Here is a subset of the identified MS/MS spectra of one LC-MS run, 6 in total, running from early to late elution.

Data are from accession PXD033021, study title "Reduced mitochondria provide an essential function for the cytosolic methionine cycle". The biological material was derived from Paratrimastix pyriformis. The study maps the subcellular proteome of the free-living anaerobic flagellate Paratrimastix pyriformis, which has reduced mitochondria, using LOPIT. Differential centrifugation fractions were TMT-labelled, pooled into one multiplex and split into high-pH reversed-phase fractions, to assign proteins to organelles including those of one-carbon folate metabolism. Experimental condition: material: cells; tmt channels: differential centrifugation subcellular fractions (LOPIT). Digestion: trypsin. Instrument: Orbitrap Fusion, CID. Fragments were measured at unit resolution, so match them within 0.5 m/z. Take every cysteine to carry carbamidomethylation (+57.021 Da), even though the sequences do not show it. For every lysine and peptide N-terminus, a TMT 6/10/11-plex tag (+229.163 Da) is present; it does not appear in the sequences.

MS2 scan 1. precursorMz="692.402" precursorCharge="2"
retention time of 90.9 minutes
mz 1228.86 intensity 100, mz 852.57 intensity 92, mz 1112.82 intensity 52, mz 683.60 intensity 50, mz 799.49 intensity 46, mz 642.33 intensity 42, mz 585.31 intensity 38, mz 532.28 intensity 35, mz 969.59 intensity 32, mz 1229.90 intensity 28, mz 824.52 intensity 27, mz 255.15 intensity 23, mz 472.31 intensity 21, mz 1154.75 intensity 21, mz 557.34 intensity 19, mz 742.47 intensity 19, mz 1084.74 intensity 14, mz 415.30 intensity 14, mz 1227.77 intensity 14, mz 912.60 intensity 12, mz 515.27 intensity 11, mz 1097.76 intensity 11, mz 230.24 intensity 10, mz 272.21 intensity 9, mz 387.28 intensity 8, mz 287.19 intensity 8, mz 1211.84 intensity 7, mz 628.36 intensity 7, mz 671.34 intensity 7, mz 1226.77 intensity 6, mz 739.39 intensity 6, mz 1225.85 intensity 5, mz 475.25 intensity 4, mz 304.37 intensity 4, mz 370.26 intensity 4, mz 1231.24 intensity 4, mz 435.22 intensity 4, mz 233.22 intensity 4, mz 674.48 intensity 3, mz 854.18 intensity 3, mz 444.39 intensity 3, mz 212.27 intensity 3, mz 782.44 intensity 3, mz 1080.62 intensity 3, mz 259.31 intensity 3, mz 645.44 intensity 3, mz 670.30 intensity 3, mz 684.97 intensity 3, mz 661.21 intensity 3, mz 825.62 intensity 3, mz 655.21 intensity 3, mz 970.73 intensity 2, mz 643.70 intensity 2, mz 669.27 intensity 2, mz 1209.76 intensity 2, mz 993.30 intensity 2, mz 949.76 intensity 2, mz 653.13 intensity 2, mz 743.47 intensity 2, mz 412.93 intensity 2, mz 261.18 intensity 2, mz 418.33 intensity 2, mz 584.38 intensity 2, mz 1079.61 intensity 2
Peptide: GQGLGPLPYPR
Probability correct: 0.99
Competing matches: none
Theoretical neutral mass: 1382.7873 Da; Share of listed intensity explained: 71%
Peaks accounted for:
mz 1228.86 intensity 100 = ?, mz 852.57 intensity 92 = b7, mz 1112.82 intensity 52 = b9, mz 683.60 intensity 50 = precursor-H2O²⁺, mz 799.49 intensity 46 = y7, mz 642.33 intensity 42 = b5, mz 585.31 intensity 38 = b4, mz 532.28 intensity 35 = y4, mz 969.59 intensity 32 = y9, mz 1229.90 intensity 28 = ?, mz 824.52 intensity 27 = a7, mz 255.15 intensity 23 = y2-NH3, mz 472.31 intensity 21 = b3, mz 1154.75 intensity 21 = ?, mz 557.34 intensity 19 = a4, mz 742.47 intensity 19 = y6, mz 1084.74 intensity 14 = a9, mz 415.30 intensity 14 = b2, mz 1227.77 intensity 14 = ?, mz 912.60 intensity 12 = y8, mz 515.27 intensity 11 = y4-NH3, mz 1097.76 intensity 11 = y10, mz 230.24 intensity 10 = ?, mz 272.21 intensity 9 = y2, mz 387.28 intensity 8 = a2, mz 287.19 intensity 8 = b1, mz 1211.84 intensity 7 = ?, mz 628.36 intensity 7 = y5-NH3, mz 671.34 intensity 7 = ?, mz 1226.77 intensity 6 = ?, mz 739.39 intensity 6 = b6, mz 1225.85 intensity 5 = ?, mz 475.25 intensity 4 = ?, mz 304.37 intensity 4 = ?, mz 370.26 intensity 4 = ?, mz 1231.24 intensity 4 = ?, mz 435.22 intensity 4 = y3, mz 233.22 intensity 4 = ?, mz 674.48 intensity 3 = ?, mz 854.18 intensity 3 = ?, mz 444.39 intensity 3 = a3, mz 212.27 intensity 3 = ?, mz 782.44 intensity 3 = y7-NH3, mz 1080.62 intensity 3 = y10-NH3, mz 259.31 intensity 3 = a1, mz 645.44 intensity 3 = y5, mz 670.30 intensity 3 = ?, mz 684.97 intensity 3 = ?, mz 661.21 intensity 3 = ?, mz 825.62 intensity 3 = ?, mz 655.21 intensity 3 = ?, mz 970.73 intensity 2 = y9 isotope, mz 643.70 intensity 2 = ?, mz 669.27 intensity 2 = ?, mz 1209.76 intensity 2 = b10, mz 993.30 intensity 2 = ?, mz 949.76 intensity 2 = ?, mz 653.13 intensity 2 = ?, mz 743.47 intensity 2 = y6 isotope, mz 412.93 intensity 2 = ?, mz 261.18 intensity 2 = ?, mz 418.33 intensity 2 = ?, mz 584.38 intensity 2 = ?, mz 1079.61 intensity 2 = y10-H2O

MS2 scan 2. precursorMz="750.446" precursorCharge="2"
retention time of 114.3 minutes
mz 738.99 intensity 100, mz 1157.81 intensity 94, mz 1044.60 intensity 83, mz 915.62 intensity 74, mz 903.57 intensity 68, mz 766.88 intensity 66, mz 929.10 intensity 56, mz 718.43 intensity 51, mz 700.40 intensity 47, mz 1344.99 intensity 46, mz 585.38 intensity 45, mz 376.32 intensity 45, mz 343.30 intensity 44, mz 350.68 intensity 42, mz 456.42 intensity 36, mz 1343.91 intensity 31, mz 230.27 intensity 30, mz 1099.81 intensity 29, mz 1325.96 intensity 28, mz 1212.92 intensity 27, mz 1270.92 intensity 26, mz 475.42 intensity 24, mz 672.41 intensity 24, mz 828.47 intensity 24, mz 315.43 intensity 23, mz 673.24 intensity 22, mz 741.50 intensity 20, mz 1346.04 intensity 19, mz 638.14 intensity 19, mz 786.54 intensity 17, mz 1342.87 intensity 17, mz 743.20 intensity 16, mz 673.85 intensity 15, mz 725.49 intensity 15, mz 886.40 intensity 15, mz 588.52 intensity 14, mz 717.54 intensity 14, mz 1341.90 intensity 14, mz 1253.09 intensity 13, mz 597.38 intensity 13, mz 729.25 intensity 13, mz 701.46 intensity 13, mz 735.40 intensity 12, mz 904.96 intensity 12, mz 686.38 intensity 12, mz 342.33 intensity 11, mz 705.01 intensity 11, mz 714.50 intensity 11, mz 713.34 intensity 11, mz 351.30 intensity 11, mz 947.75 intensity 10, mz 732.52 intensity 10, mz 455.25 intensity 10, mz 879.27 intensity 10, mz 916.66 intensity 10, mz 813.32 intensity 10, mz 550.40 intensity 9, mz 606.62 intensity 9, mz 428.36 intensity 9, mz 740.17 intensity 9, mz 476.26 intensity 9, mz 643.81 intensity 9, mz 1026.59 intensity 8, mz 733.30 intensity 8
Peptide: LIESACPVLLR
Probability correct: 0.99
Competing matches: none
Theoretical neutral mass: 1498.8744 Da; Share of listed intensity explained: 41%
Peaks accounted for:
mz 738.99 intensity 100 = ?, mz 1157.81 intensity 94 = y10, mz 1044.60 intensity 83 = y9, mz 915.62 intensity 74 = y8, mz 903.57 intensity 68 = b6, mz 766.88 intensity 66 = ?, mz 929.10 intensity 56 = ?, mz 718.43 intensity 51 = ?, mz 700.40 intensity 47 = ?, mz 1344.99 intensity 46 = ?, mz 585.38 intensity 45 = b3, mz 376.32 intensity 45 = ?, mz 343.30 intensity 44 = b1, mz 350.68 intensity 42 = ?, mz 456.42 intensity 36 = b2, mz 1343.91 intensity 31 = ?, mz 230.27 intensity 30 = ?, mz 1099.81 intensity 29 = b8, mz 1325.96 intensity 28 = b10, mz 1212.92 intensity 27 = b9, mz 1270.92 intensity 26 = ?, mz 475.42 intensity 24 = ?, mz 672.41 intensity 24 = b4, mz 828.47 intensity 24 = y7, mz 315.43 intensity 23 = a1, mz 673.24 intensity 22 = ?, mz 741.50 intensity 20 = precursor-H2O²⁺, mz 1346.04 intensity 19 = ?, mz 638.14 intensity 19 = ?, mz 786.54 intensity 17 = ?, mz 1342.87 intensity 17 = ?, mz 743.20 intensity 16 = ?, mz 673.85 intensity 15 = ?, mz 725.49 intensity 15 = b5-H2O, mz 886.40 intensity 15 = ?, mz 588.52 intensity 14 = ?, mz 717.54 intensity 14 = ?, mz 1341.90 intensity 14 = ?, mz 1253.09 intensity 13 = ?, mz 597.38 intensity 13 = y5, mz 729.25 intensity 13 = ?, mz 701.46 intensity 13 = ?, mz 735.40 intensity 12 = ?, mz 904.96 intensity 12 = ?, mz 686.38 intensity 12 = ?, mz 342.33 intensity 11 = ?, mz 705.01 intensity 11 = ?, mz 714.50 intensity 11 = ?, mz 713.34 intensity 11 = ?, mz 351.30 intensity 11 = ?, mz 947.75 intensity 10 = ?, mz 732.52 intensity 10 = ?, mz 455.25 intensity 10 = ?, mz 879.27 intensity 10 = ?, mz 916.66 intensity 10 = y8 isotope, mz 813.32 intensity 10 = ?, mz 550.40 intensity 9 = ?, mz 606.62 intensity 9 = ?, mz 428.36 intensity 9 = a2, mz 740.17 intensity 9 = ?, mz 476.26 intensity 9 = ?, mz 643.81 intensity 9 = ?, mz 1026.59 intensity 8 = y9-H2O, mz 733.30 intensity 8 = ?

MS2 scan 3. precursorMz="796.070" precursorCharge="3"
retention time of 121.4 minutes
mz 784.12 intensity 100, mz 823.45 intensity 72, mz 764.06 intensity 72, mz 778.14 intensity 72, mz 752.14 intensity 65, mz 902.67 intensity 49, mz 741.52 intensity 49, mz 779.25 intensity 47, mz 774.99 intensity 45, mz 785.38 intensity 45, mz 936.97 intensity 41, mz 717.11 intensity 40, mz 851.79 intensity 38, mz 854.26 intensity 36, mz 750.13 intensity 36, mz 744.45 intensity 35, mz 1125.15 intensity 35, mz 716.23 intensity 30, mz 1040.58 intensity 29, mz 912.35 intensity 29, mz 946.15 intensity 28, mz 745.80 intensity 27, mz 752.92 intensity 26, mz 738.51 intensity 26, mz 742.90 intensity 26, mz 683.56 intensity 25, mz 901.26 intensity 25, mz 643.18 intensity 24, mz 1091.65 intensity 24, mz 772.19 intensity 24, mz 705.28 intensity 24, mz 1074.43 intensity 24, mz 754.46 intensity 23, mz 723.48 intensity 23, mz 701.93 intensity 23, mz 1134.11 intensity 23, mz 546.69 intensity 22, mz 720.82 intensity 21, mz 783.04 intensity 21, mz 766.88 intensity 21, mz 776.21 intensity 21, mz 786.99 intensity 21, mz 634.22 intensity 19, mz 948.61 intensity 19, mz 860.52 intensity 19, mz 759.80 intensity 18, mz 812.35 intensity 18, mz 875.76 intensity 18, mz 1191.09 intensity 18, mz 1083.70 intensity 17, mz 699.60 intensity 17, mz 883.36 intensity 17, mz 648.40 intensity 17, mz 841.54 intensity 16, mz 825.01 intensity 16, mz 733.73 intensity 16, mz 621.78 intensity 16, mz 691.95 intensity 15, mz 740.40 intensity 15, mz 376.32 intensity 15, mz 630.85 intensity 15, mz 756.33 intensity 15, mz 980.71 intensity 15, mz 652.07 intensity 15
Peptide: QLQELAQTSGFAAAGTSSSTTT
Probability correct: 0.90
Competing matches: none
Theoretical neutral mass: 2385.1863 Da; Share of listed intensity explained: 28%
Peaks accounted for:
mz 784.12 intensity 100 = ?, mz 823.45 intensity 72 = b14²⁺, mz 764.06 intensity 72 = ?, mz 778.14 intensity 72 = ?, mz 752.14 intensity 65 = ?, mz 902.67 intensity 49 = b16²⁺, mz 741.52 intensity 49 = y8, mz 779.25 intensity 47 = ?, mz 774.99 intensity 45 = ?, mz 785.38 intensity 45 = ?, mz 936.97 intensity 41 = b17-H2O²⁺, mz 717.11 intensity 40 = b11²⁺, mz 851.79 intensity 38 = b15²⁺, mz 854.26 intensity 36 = ?, mz 750.13 intensity 36 = ?, mz 744.45 intensity 35 = ?, mz 1125.15 intensity 35 = b21-H2O²⁺, mz 716.23 intensity 30 = ?, mz 1040.58 intensity 29 = b7, mz 912.35 intensity 29 = b6, mz 946.15 intensity 28 = b17²⁺, mz 745.80 intensity 27 = ?, mz 752.92 intensity 26 = ?, mz 738.51 intensity 26 = ?, mz 742.90 intensity 26 = ?, mz 683.56 intensity 25 = ?, mz 901.26 intensity 25 = ?, mz 643.18 intensity 24 = ?, mz 1091.65 intensity 24 = ?, mz 772.19 intensity 24 = ?, mz 705.28 intensity 24 = ?, mz 1074.43 intensity 24 = ?, mz 754.46 intensity 23 = ?, mz 723.48 intensity 23 = ?, mz 701.93 intensity 23 = ?, mz 1134.11 intensity 23 = b21²⁺, mz 546.69 intensity 22 = ?, mz 720.82 intensity 21 = ?, mz 783.04 intensity 21 = ?, mz 766.88 intensity 21 = ?, mz 776.21 intensity 21 = ?, mz 786.99 intensity 21 = ?, mz 634.22 intensity 19 = ?, mz 948.61 intensity 19 = ?, mz 860.52 intensity 19 = ?, mz 759.80 intensity 18 = ?, mz 812.35 intensity 18 = y9, mz 875.76 intensity 18 = ?, mz 1191.09 intensity 18 = ?, mz 1083.70 intensity 17 = b20²⁺, mz 699.60 intensity 17 = ?, mz 883.36 intensity 17 = y10, mz 648.40 intensity 17 = ?, mz 841.54 intensity 16 = b5, mz 825.01 intensity 16 = ?, mz 733.73 intensity 16 = ?, mz 621.78 intensity 16 = ?, mz 691.95 intensity 15 = ?, mz 740.40 intensity 15 = ?, mz 376.32 intensity 15 = ?, mz 630.85 intensity 15 = ?, mz 756.33 intensity 15 = ?, mz 980.71 intensity 15 = b18-H2O²⁺, mz 652.07 intensity 15 = ?

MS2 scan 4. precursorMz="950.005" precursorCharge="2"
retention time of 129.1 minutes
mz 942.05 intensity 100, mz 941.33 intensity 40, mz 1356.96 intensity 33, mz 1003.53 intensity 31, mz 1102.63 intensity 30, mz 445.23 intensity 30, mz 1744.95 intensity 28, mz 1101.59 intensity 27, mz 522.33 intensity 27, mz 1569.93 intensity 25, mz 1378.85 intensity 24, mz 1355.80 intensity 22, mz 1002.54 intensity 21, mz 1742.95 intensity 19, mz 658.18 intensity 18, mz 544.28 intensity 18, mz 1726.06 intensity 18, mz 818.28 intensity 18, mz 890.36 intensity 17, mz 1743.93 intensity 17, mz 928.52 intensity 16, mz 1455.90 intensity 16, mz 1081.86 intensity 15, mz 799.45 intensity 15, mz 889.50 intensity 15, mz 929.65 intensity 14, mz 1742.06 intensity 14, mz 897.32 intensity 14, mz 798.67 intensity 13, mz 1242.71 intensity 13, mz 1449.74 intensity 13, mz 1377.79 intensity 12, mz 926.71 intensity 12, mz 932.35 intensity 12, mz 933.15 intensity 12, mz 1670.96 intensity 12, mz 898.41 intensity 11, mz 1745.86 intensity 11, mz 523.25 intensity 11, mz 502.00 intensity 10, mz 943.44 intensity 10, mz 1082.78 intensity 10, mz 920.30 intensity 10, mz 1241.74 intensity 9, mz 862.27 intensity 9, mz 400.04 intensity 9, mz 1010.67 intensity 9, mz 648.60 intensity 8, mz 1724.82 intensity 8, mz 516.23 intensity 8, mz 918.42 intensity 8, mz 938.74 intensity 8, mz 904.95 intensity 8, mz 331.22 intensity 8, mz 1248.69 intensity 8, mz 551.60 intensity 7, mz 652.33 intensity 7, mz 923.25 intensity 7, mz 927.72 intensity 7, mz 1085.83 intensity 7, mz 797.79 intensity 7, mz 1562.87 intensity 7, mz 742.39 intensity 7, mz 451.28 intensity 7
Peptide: TNVNCALVFEALYR
Probability correct: 0.99
Competing matches: none
Theoretical neutral mass: 1897.9923 Da; Share of listed intensity explained: 36%
Peaks accounted for:
mz 942.05 intensity 100 = ?, mz 941.33 intensity 40 = precursor-H2O²⁺, mz 1356.96 intensity 33 = ?, mz 1003.53 intensity 31 = ?, mz 1102.63 intensity 30 = ?, mz 445.23 intensity 30 = b2, mz 1744.95 intensity 28 = ?, mz 1101.59 intensity 27 = b8, mz 522.33 intensity 27 = y4, mz 1569.93 intensity 25 = ?, mz 1378.85 intensity 24 = ?, mz 1355.80 intensity 22 = y11, mz 1002.54 intensity 21 = b7, mz 1742.95 intensity 19 = ?, mz 658.18 intensity 18 = b4, mz 544.28 intensity 18 = b3, mz 1726.06 intensity 18 = ?, mz 818.28 intensity 18 = b5, mz 890.36 intensity 17 = ?, mz 1743.93 intensity 17 = ?, mz 928.52 intensity 16 = ?, mz 1455.90 intensity 16 = ?, mz 1081.86 intensity 15 = y9, mz 799.45 intensity 15 = ?, mz 889.50 intensity 15 = b6, mz 929.65 intensity 14 = ?, mz 1742.06 intensity 14 = ?, mz 897.32 intensity 14 = y7, mz 798.67 intensity 13 = y6, mz 1242.71 intensity 13 = ?, mz 1449.74 intensity 13 = ?, mz 1377.79 intensity 12 = b10, mz 926.71 intensity 12 = ?, mz 932.35 intensity 12 = ?, mz 933.15 intensity 12 = ?, mz 1670.96 intensity 12 = ?, mz 898.41 intensity 11 = ?, mz 1745.86 intensity 11 = ?, mz 523.25 intensity 11 = y4 isotope, mz 502.00 intensity 10 = ?, mz 943.44 intensity 10 = ?, mz 1082.78 intensity 10 = y9 isotope, mz 920.30 intensity 10 = ?, mz 1241.74 intensity 9 = y10, mz 862.27 intensity 9 = ?, mz 400.04 intensity 9 = ?, mz 1010.67 intensity 9 = y8, mz 648.60 intensity 8 = ?, mz 1724.82 intensity 8 = b13, mz 516.23 intensity 8 = a3, mz 918.42 intensity 8 = ?, mz 938.74 intensity 8 = ?, mz 904.95 intensity 8 = ?, mz 331.22 intensity 8 = b1, mz 1248.69 intensity 8 = b9, mz 551.60 intensity 7 = ?, mz 652.33 intensity 7 = ?, mz 923.25 intensity 7 = ?, mz 927.72 intensity 7 = ?, mz 1085.83 intensity 7 = ?, mz 797.79 intensity 7 = ?, mz 1562.87 intensity 7 = ?, mz 742.39 intensity 7 = ?, mz 451.28 intensity 7 = y3

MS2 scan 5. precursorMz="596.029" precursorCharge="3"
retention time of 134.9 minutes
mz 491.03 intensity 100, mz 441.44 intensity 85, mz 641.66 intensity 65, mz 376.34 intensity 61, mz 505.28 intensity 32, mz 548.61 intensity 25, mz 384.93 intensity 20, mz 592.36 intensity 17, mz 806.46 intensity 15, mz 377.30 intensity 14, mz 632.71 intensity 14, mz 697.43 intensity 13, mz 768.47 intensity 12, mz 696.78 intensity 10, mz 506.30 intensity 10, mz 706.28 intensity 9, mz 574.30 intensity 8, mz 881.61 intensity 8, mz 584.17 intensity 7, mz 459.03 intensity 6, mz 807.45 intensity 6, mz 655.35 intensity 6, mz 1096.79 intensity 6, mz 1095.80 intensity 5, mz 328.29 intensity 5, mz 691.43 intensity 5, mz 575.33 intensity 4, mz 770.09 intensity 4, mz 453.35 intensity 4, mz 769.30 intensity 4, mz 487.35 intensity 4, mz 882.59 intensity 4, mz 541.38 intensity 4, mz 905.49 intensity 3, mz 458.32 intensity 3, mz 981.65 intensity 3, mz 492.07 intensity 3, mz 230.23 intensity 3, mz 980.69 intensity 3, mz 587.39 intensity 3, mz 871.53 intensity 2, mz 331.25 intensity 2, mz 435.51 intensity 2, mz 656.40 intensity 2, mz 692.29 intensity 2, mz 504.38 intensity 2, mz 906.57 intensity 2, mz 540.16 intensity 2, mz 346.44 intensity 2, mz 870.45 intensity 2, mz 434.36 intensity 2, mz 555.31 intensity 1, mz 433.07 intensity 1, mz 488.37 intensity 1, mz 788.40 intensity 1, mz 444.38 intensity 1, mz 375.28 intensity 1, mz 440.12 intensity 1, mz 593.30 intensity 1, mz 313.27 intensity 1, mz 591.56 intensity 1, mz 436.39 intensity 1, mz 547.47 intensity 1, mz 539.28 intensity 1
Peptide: TPINLLVDVSEK
Probability correct: 0.99
Competing matches: none
Theoretical neutral mass: 1785.0653 Da; Share of listed intensity explained: 86%
Peaks accounted for:
mz 491.03 intensity 100 = b7²⁺, mz 441.44 intensity 85 = b6²⁺, mz 641.66 intensity 65 = b10²⁺, mz 376.34 intensity 61 = y1, mz 505.28 intensity 32 = y2, mz 548.61 intensity 25 = b8²⁺, mz 384.93 intensity 20 = b5²⁺, mz 592.36 intensity 17 = y3, mz 806.46 intensity 15 = y5, mz 377.30 intensity 14 = y1 isotope, mz 632.71 intensity 14 = b10-H2O²⁺, mz 697.43 intensity 13 = ?, mz 768.47 intensity 12 = b5, mz 696.78 intensity 10 = b11-H2O²⁺, mz 506.30 intensity 10 = y2 isotope, mz 706.28 intensity 9 = b11²⁺, mz 574.30 intensity 8 = y3-H2O, mz 881.61 intensity 8 = b6, mz 584.17 intensity 7 = ?, mz 459.03 intensity 6 = ?, mz 807.45 intensity 6 = y5 isotope, mz 655.35 intensity 6 = b4, mz 1096.79 intensity 6 = ?, mz 1095.80 intensity 5 = b8, mz 328.29 intensity 5 = ?, mz 691.43 intensity 5 = y4, mz 575.33 intensity 4 = ?, mz 770.09 intensity 4 = ?, mz 453.35 intensity 4 = y6²⁺, mz 769.30 intensity 4 = b5 isotope, mz 487.35 intensity 4 = y2-H2O, mz 882.59 intensity 4 = b6 isotope, mz 541.38 intensity 4 = b3, mz 905.49 intensity 3 = y6, mz 458.32 intensity 3 = ?, mz 981.65 intensity 3 = ?, mz 492.07 intensity 3 = ?, mz 230.23 intensity 3 = ?, mz 980.69 intensity 3 = b7, mz 587.39 intensity 3 = ?, mz 871.53 intensity 2 = ?, mz 331.25 intensity 2 = b1, mz 435.51 intensity 2 = ?, mz 656.40 intensity 2 = b4 isotope, mz 692.29 intensity 2 = y4 isotope, mz 504.38 intensity 2 = ?, mz 906.57 intensity 2 = y6 isotope, mz 540.16 intensity 2 = ?, mz 346.44 intensity 2 = ?, mz 870.45 intensity 2 = ?, mz 434.36 intensity 2 = ?, mz 555.31 intensity 1 = ?, mz 433.07 intensity 1 = ?, mz 488.37 intensity 1 = y2-H2O isotope, mz 788.40 intensity 1 = ?, mz 444.38 intensity 1 = ?, mz 375.28 intensity 1 = ?, mz 440.12 intensity 1 = ?, mz 593.30 intensity 1 = y3 isotope, mz 313.27 intensity 1 = ?, mz 591.56 intensity 1 = ?, mz 436.39 intensity 1 = ?, mz 547.47 intensity 1 = ?, mz 539.28 intensity 1 = ?

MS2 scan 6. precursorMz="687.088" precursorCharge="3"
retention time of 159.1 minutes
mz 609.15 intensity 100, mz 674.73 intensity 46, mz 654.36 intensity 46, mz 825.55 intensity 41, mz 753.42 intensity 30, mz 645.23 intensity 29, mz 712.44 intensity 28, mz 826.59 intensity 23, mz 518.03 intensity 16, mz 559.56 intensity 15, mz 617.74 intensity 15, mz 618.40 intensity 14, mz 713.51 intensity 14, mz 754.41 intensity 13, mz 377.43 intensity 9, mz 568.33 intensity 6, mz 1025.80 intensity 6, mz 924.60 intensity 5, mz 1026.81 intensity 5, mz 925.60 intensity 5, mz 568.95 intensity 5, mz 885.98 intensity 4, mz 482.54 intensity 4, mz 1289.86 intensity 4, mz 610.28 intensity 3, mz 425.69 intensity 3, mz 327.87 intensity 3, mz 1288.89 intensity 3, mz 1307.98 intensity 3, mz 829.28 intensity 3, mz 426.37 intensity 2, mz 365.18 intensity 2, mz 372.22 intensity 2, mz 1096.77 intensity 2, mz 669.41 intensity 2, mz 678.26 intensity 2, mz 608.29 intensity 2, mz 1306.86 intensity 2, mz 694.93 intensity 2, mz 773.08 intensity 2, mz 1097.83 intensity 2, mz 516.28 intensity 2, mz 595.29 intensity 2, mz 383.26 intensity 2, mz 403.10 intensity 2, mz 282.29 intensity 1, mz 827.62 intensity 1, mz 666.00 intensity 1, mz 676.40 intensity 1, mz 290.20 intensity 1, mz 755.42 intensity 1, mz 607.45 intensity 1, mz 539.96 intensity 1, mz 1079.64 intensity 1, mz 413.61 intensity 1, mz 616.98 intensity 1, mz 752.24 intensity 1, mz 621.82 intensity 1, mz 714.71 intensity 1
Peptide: AAPGQVPLATVLPVLLDR
Probability correct: 0.99
Competing matches: none
Theoretical neutral mass: 2058.2404 Da; Share of listed intensity explained: 84%
Peaks accounted for:
mz 609.15 intensity 100 = b11-H2O²⁺, mz 674.73 intensity 46 = b12²⁺, mz 654.36 intensity 46 = b5, mz 825.55 intensity 41 = y7, mz 753.42 intensity 30 = b6, mz 645.23 intensity 29 = y12-H2O²⁺ or y12-NH3²⁺, mz 712.44 intensity 28 = y6, mz 826.59 intensity 23 = y7 isotope, mz 518.03 intensity 16 = b9²⁺, mz 559.56 intensity 15 = b10-H2O²⁺, mz 617.74 intensity 15 = b11²⁺, mz 618.40 intensity 14 = ?, mz 713.51 intensity 14 = y6 isotope, mz 754.41 intensity 13 = b6 isotope, mz 377.43 intensity 9 = b6²⁺, mz 568.33 intensity 6 = b10²⁺, mz 1025.80 intensity 6 = y9, mz 924.60 intensity 5 = y8, mz 1026.81 intensity 5 = ?, mz 925.60 intensity 5 = ?, mz 568.95 intensity 5 = ?, mz 885.98 intensity 4 = ?, mz 482.54 intensity 4 = ?, mz 1289.86 intensity 4 = y12-NH3, mz 610.28 intensity 3 = ?, mz 425.69 intensity 3 = ?, mz 327.87 intensity 3 = ?, mz 1288.89 intensity 3 = y12-H2O, mz 1307.98 intensity 3 = ?, mz 829.28 intensity 3 = b15²⁺, mz 426.37 intensity 2 = ?, mz 365.18 intensity 2 = ?, mz 372.22 intensity 2 = b2, mz 1096.77 intensity 2 = y10, mz 669.41 intensity 2 = ?, mz 678.26 intensity 2 = ?, mz 608.29 intensity 2 = ?, mz 1306.86 intensity 2 = ?, mz 694.93 intensity 2 = ?, mz 773.08 intensity 2 = ?, mz 1097.83 intensity 2 = y10 isotope, mz 516.28 intensity 2 = ?, mz 595.29 intensity 2 = ?, mz 383.26 intensity 2 = ?, mz 403.10 intensity 2 = ?, mz 282.29 intensity 1 = ?, mz 827.62 intensity 1 = ?, mz 666.00 intensity 1 = ?, mz 676.40 intensity 1 = ?, mz 290.20 intensity 1 = ?, mz 755.42 intensity 1 = ?, mz 607.45 intensity 1 = ?, mz 539.96 intensity 1 = ?, mz 1079.64 intensity 1 = ?, mz 413.61 intensity 1 = ?, mz 616.98 intensity 1 = ?, mz 752.24 intensity 1 = ?, mz 621.82 intensity 1 = ?, mz 714.71 intensity 1 = ?